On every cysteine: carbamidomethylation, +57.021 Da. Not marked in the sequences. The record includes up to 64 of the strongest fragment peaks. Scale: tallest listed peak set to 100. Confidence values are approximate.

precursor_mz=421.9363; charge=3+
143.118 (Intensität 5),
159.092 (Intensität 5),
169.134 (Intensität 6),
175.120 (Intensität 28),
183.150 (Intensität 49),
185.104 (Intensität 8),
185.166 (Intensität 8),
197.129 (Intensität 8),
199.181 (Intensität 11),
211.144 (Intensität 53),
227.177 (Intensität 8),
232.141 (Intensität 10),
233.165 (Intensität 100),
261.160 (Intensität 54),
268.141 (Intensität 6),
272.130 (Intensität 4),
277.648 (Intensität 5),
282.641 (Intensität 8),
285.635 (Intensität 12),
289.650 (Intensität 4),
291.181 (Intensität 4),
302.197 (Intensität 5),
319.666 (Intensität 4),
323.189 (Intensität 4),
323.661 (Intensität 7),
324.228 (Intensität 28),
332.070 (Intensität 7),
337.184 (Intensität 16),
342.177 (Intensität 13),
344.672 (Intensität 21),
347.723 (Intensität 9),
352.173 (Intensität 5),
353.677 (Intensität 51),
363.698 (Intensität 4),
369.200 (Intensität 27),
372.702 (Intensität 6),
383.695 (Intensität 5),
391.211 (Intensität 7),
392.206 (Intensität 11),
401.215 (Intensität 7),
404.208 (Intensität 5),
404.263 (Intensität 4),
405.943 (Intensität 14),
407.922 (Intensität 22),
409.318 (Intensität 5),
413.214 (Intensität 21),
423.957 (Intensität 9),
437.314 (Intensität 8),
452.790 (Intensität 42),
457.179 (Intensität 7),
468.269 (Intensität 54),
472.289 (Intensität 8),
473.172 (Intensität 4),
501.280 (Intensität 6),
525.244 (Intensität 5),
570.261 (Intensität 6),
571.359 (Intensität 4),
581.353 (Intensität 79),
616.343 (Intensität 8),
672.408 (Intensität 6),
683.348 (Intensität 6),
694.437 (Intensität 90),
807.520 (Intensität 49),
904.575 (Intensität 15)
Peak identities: 175.120: y1 +R; 232.141: y2 +G; 369.200: y3 +H; 185.104: y3²⁺; 468.269: y4 +V; 581.353: y5 +L; 291.181: y5²⁺; 694.437: y6 +L; 347.723: y6²⁺; 807.520: y7 +L; 404.263: y7²⁺; 904.575: y8 +P; 452.790: y8²⁺; 302.197: y8³⁺; 261.160: b2 +FL; 352.173: y3-NH3; 233.165: a2; 169.134: int(VP-CO); 183.150: int(PL-CO); 197.129: int(VP); 199.181: int(LL-CO); 211.144: int(PL); 227.177: int(LL); 324.228: int(PLL); 437.314: int(PLLL)
Call: FLVPLLLVHGR, very high
PTMs: none; Molecular formula: C62H102N16O12; Theoretical neutral mass: 1262.7863 Da; Mass error: +0.6 ppm; Intensity explained: 68%; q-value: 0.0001; Source protein: Phospholipid-transporting ATPase (CHLRE_12g536000v5, A0A2K3D560); Protein positions: 880-890; Taxon: Chlamydomonas reinhardtii; Observed mass: 1262.787 Da

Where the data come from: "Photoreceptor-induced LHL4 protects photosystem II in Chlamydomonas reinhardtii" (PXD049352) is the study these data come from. organism=Chlamydomonas reinhardtii. The proteins had been digested by trypsin. For these measurements the instrument was Orbitrap Exploris 480.